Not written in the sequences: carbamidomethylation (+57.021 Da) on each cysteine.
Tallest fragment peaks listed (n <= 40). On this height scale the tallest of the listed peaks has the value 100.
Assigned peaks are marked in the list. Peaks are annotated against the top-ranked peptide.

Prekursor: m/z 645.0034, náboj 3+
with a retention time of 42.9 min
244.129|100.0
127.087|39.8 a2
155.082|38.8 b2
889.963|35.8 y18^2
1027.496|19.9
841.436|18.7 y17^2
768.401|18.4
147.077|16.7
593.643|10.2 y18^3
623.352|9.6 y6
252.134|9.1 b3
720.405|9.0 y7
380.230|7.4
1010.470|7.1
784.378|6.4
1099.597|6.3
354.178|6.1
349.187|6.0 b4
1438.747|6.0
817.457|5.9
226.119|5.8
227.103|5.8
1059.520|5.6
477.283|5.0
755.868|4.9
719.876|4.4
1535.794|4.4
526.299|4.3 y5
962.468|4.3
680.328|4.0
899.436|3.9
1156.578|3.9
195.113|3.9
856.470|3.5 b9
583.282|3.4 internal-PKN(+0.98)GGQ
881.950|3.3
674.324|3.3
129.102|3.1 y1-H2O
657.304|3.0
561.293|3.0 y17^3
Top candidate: GPPPPGQPKN(+0.98)GGQPPPGQPK [0.85] / GPPPPGQPKNGGQ(+0.98)PPPGQPK [0.05]
Same sequence; the site is what is uncertain.
Intensity explained: 42%
Order taken from the database: G1-P2, P5-K9, N10-Q13, P16-K20

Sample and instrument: The sample material stems from Homo sapiens. The sample: material: stimulated saliva; extract: LysC and trypsin digest; method: nano-LC C18 reversed phase, Q Exactive HF, top12 DDA HCD. The experiment used HCD for fragmentation.